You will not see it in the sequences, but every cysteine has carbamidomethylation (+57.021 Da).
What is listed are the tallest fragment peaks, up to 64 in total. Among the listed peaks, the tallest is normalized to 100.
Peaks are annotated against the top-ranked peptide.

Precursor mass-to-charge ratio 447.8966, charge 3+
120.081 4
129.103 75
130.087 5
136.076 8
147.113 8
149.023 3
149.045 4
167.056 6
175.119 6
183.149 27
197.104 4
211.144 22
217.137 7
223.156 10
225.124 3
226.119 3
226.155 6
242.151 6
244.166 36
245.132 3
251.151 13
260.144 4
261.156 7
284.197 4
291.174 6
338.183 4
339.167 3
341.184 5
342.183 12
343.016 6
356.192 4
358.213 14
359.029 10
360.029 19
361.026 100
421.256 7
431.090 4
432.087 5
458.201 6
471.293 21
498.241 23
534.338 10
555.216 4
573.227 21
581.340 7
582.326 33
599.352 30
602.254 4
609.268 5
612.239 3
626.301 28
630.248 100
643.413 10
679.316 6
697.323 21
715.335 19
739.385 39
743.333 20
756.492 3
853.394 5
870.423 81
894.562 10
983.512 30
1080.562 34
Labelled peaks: y1 (147.11); y2 (244.17); y3 (358.21); y4 (471.29); y5 (599.35); b4 (458.20); b5 (573.23); b6 (630.25); b7 (743.33); y1-H2O (129.10); y1-NH3 (130.09); y2-H2O (226.16); y3-NH3 (341.18); y5-NH3 (582.33); b2-NH3 (197.10); b5-H2O (555.22); b6-H2O (612.24); a6 (602.25); a7 (715.34); QLN internal (356.19)
Best candidate: GREDDGLQLNPK
Estimated confidence: very high
Modifications: none; Chemical formula: C55H92N18O21; Calculated mass: 1340.6684 Da; Intensity explained: 40%; Bonds covered: 8 of 11; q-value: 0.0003; Neutral mass: 1340.668 Da; Residues the ladder does not order: G1-D4

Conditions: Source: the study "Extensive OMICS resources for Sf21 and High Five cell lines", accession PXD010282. Species in the dataset: Spodoptera frugiperda and Trichoplusia ni. Sample conditions: strain: High Five; material: cells; extract: tryptic peptides, high pH reversed-phase prefractionated; method: MaxQuant Andromeda peak list, HCD FTMS. The proteins underwent trypsin digestion. Charge deconvolution was applied to those fragments whose charge was readable.